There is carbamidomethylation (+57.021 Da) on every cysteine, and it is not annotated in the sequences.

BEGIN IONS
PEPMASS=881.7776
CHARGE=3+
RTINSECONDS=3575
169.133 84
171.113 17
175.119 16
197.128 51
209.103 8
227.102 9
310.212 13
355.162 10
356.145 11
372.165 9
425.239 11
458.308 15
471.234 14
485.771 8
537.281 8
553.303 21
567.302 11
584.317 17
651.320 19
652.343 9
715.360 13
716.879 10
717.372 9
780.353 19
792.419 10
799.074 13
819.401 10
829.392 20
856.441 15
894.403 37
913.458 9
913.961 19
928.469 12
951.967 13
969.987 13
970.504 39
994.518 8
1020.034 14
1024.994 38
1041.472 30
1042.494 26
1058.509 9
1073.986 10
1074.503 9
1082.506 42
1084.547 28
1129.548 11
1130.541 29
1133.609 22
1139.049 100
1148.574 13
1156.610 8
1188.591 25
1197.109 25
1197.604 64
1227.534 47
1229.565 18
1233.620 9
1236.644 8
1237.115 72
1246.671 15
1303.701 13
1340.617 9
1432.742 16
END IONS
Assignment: AVPVLDFLREYIGEFNENNFTR
Probability correct: 0.99
Modifications: none
Calculated mass: 2642.3129 Da
Precursor error: -0.7 ppm
Share of listed intensity explained: 50%
Cleavages seen: 12 of 21
Ion assignments:
- int. VP-CO, 169.133
- b2, 171.113
- y1, 175.119
- int. VP, 197.128
- int. PVL, 310.212
- int. PVLD, 425.239
- y4, 537.281
- y5, 651.320
- y7, 894.403
- y16++, 1024.994
- y8, 1041.472
- y17-NH3++, 1073.986
- y17++, 1082.506
- y18-NH3++, 1130.541
- y18++, 1139.049
- y19++, 1188.591
- y10, 1227.534
- y20++, 1237.115
- b11, 1303.701
- y11, 1340.617

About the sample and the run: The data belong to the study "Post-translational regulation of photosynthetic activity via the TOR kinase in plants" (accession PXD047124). The biological source of the sample is Nicotiana benthamiana. Agroinfiltrated leaves; biotin-labelled proteins enriched on streptavidin beads, or GFP-fusions immunoprecipitated with anti-GFP nanobody beads; on-bead or S-trap trypsin digestion; C18 nanoLC, Q Exactive Plus positive mode, top-10 DDA. Sample details: material: leaf; treatment: vehicle (DMSO). The digesting enzyme was trypsin. MS/MS fragmentation: HCD.